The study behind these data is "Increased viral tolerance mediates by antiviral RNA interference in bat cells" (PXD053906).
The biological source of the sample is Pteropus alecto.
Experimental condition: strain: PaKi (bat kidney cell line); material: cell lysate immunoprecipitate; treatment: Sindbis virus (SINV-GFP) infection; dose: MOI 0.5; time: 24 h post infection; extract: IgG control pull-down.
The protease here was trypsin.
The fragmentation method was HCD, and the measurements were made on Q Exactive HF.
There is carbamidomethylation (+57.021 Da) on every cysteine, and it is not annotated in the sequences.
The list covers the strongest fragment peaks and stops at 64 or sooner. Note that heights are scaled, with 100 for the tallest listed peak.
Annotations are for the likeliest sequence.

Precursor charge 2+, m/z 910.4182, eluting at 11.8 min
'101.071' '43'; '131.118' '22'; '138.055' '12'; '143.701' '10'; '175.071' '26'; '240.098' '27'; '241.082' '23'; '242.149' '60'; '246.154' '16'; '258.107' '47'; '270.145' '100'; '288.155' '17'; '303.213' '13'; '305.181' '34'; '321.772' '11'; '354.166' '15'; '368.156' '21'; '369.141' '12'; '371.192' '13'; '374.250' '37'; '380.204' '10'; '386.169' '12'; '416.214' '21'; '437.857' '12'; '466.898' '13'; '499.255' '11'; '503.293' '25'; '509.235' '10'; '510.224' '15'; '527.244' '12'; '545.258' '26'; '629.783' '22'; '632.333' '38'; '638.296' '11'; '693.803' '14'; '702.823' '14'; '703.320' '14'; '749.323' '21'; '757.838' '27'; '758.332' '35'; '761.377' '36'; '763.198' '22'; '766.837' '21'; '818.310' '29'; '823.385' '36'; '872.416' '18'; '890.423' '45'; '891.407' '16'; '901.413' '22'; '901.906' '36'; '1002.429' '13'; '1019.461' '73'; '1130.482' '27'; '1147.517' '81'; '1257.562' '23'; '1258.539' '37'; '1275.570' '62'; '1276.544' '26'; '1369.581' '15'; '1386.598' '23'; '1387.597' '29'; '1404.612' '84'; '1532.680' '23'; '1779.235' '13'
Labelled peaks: 101.071 is immonium Q | 175.071 is b(2) | 240.098 is internal-QE-H2O | 242.149 is internal-LQ | 258.107 is internal-QE | 270.145 is b(3)-H2O | 288.155 is b(3) | 303.213 is y(2) | 368.156 is internal-QEQ-H2O | 371.192 is internal-LQE | 374.250 is y(3) | 386.169 is internal-QEQ | 416.214 is b(4) | 503.293 is y(4) | 527.244 is b(5)-H2O | 545.258 is b(5) | 629.783 is y(10)-NH3 2+ | 632.333 is y(5) | 638.296 is y(10) 2+ | 693.803 is y(11)-H2O 2+ | 757.838 is y(12)-H2O 2+ | 758.332 is y(12)-NH3 2+ | 761.377 is y(6) | 766.837 is y(12) 2+ | 823.385 is y(13) 2+ | 872.416 is y(7)-H2O | 890.423 is y(7) | 901.413 is precursor-H2O 2+ | 901.906 is precursor-NH3 2+ | 1002.429 is y(8)-NH3 | 1019.461 is y(8) | 1147.517 is y(9) | 1257.562 is y(10)-H2O | 1275.570 is y(10) | 1386.598 is y(11)-H2O | 1387.597 is y(11)-NH3 | 1404.612 is y(11) | 1532.680 is y(12)
Assignment: SSLQEQQEEEEEARK
Estimated confidence: 99%
Modified residues: none
Formula: C72H118N22O33
Cleavages seen: 12 of 14
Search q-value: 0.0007
From protein: Myosin-10 (PAL_GLEAN10010236, L5JXR9)
Measured neutral mass: 1818.822 Da
Stretches of unproven order: R14-K15